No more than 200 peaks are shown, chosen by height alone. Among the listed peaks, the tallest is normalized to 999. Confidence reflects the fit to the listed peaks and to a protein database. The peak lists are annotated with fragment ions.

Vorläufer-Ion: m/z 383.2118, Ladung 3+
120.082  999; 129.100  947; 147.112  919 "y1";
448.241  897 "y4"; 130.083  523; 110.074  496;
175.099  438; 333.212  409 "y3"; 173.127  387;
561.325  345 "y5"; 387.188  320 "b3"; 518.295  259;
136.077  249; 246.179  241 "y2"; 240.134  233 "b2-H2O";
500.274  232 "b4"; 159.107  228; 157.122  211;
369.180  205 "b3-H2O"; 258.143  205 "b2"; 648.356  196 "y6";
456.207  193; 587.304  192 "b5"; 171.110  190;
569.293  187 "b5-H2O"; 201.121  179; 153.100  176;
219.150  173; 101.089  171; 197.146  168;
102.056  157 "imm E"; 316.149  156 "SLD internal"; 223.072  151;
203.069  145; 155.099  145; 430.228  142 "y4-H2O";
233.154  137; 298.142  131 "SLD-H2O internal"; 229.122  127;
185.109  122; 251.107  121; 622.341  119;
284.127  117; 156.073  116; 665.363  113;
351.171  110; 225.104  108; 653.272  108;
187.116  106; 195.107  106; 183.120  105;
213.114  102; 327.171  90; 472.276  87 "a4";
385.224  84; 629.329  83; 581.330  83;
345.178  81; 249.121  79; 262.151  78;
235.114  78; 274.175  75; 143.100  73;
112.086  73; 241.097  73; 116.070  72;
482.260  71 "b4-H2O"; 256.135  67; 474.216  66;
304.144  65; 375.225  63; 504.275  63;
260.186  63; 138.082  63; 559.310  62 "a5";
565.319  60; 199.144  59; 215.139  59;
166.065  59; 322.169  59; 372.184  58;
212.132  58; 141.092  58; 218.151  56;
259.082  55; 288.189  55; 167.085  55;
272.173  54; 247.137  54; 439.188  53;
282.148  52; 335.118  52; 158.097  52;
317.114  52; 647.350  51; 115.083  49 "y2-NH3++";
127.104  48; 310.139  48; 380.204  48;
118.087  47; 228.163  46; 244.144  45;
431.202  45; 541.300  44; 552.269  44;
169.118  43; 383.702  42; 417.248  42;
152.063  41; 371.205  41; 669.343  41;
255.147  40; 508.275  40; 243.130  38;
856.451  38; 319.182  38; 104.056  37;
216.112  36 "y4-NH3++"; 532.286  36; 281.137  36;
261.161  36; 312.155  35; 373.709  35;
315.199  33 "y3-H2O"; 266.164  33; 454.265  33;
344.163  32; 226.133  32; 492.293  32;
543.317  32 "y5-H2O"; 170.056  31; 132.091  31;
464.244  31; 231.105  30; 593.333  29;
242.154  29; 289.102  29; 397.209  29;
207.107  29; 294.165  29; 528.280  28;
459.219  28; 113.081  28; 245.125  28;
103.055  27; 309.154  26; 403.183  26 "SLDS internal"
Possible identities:
* KEELSLDSVK (99%)
PTMs: none
Chemical formula: C49H86N12O19
Precursor mass error: +0.3 ppm
Bond coverage: 8 of 9
Residues the ladder does not order: K1-E2

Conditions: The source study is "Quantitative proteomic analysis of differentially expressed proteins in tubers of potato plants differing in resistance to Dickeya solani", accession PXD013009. Organism: Solanum tuberosum. The study compares tuber proteomes of potato cultivars and diploid Solanum hybrid clones that are highly resistant or susceptible to the soft-rot bacterium Dickeya solani. Tubers were wounded and inoculated with bacteria, mock-inoculated with water, or left intact, and sampled 8 hours later for label-free proteomics. Digestion: trypsin. The instrument used was Q Exactive.